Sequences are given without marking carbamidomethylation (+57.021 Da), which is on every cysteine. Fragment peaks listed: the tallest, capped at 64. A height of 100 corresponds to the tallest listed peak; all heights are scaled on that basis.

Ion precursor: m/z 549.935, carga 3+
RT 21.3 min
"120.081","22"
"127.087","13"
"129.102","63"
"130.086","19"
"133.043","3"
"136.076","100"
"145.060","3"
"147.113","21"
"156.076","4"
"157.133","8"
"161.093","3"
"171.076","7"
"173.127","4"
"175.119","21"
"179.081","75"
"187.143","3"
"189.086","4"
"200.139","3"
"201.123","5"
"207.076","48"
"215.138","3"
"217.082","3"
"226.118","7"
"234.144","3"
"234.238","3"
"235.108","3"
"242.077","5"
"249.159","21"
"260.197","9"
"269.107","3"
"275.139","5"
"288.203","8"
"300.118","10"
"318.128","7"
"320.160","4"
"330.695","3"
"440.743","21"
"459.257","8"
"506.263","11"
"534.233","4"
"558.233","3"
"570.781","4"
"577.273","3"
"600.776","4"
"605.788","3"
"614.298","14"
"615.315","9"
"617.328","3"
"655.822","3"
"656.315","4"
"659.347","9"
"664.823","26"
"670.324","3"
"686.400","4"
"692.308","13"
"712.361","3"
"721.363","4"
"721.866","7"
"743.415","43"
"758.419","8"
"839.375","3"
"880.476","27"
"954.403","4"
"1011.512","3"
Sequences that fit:
1) [+43.0058]-YLTSEMHGARPGASK, probability 99%
Modifications: carbamylation on the N-terminus; Chemical formula: C69H110N22O23S; Calculated mass: 1646.7835 Da; Share of listed intensity explained: 72%; Cleavages seen: 11 of 14; Protein: von Willebrand factor (VWF, P04275); Species: Homo sapiens; Measured neutral mass: 1646.783 Da; Stretches of unproven order: A9-R10, P11-A13
Ions assigned:
imm. Y	136.08
a1+	179.08
y1-H2O+	129.10
b1+	207.08
y8+	743.42
y9+	880.48
y13++	664.82
y1+	147.11
y9++	440.74
y1-NH3+	130.09
y12++	614.30
y10++	506.26
TSE-H2O internal	300.12
y5+	459.26
PGA internal	226.12
TS-H2O internal	171.08
TSE internal	318.13
TS internal	189.09
y13-NH3++	656.32
b2+	320.16
y14++	721.36
y7+	686.40
y11++	570.78
SE internal	217.08
LT internal	215.14
y14-H2O++	712.36
TS-CO internal	161.09
LT-CO internal	187.14
y10+	1011.51
y2+	234.14
MH internal	269.11
y12-NH3++	605.79
y13-H2O++	655.82

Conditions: This one is from Homo sapiens. The sample: material: lung tissue; clinical group: adjacent non-tumor lung; method: label-free LC-MS/MS, Q Exactive, basic reversed-phase fractionation; fraction: bRPLC fraction 01. Proteins were subjected to digestion with trypsin. Fragmented using HCD.